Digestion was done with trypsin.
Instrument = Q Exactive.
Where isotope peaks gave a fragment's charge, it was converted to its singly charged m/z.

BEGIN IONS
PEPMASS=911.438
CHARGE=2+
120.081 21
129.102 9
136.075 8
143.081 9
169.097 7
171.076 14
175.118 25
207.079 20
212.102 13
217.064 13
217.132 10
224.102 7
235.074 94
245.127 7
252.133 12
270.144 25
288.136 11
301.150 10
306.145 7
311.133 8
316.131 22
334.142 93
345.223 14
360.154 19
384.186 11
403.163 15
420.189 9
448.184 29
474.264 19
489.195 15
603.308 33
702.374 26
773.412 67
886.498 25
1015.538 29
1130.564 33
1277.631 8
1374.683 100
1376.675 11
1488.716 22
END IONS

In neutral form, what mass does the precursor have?
Evaluating 2 × (m/z − 1.00728) gives 1820.861 Da.

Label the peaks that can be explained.
y1: 175.12
y3: 345.22
y4: 474.26
y5: 603.31
y6: 702.37
y7: 773.41
y8: 886.50
y9: 1015.54
y10: 1130.56
y11: 1277.63
y12: 1374.68
y13: 1488.72
b2: 235.07
b3: 334.14
b4: 448.18
b2-CH4SO: 171.08
b2-H2O: 217.06
b3-CH4SO: 270.14
b3-H2O: 316.13
b4-CH4SO: 384.19
a2: 207.08
a3: 306.15
a4: 420.19
internal-NP: 212.10
internal-PF-CO: 217.13
internal-PF: 245.13
internal-SVN: 301.15
internal-PFD: 360.15
internal-PFDE: 489.20
immonium F: 120.08

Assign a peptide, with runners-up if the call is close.
M[Oxidation]SVNPFDEIAVEEAVR (99%)

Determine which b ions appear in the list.
b2, b3 and b4.

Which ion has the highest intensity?
You are looking at y12 at m/z 1374.683, which corresponds to the last 12 residues (PFDEIAVEEAVR), charge 1+.